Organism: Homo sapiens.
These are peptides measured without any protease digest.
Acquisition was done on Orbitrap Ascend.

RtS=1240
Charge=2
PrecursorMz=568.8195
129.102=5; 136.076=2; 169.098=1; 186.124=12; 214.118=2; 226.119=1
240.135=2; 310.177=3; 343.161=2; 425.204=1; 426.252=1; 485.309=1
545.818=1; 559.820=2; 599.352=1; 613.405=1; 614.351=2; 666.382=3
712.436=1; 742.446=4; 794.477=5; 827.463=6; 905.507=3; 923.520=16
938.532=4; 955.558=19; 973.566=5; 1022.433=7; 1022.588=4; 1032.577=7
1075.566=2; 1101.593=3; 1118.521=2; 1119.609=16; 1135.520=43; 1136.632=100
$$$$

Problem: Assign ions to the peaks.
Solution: 310.177 y2, 425.204 y3, 666.382 y5, 794.477 y6, 923.520 y7, 1022.588 y8, 214.118 b2, 343.161 b3, 599.352 b5, 712.436 b6, 827.463 b7, 955.558 b8, 905.507 y7-H2O, 938.532 b8-NH3, 186.124 a2, 1136.632 precursor, 485.309 internal-VEKK, 136.076 imm. Y

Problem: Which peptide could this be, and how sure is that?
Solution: NVEKKIDKY (99%)

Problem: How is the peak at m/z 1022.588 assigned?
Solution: The peak at m/z 1022.588 is assigned to y8, which represents the last 8 residues (VEKKIDKY), charge 1+.

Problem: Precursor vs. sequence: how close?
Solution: The deviation from the calculated m/z of 568.8191 is +0.6 ppm.

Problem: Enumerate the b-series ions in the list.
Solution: b2, b3, b5, b6, b7 and b8.

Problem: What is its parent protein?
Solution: Large ribosomal subunit protein uL13 (RPL13A, P40429), residues 184 to 192.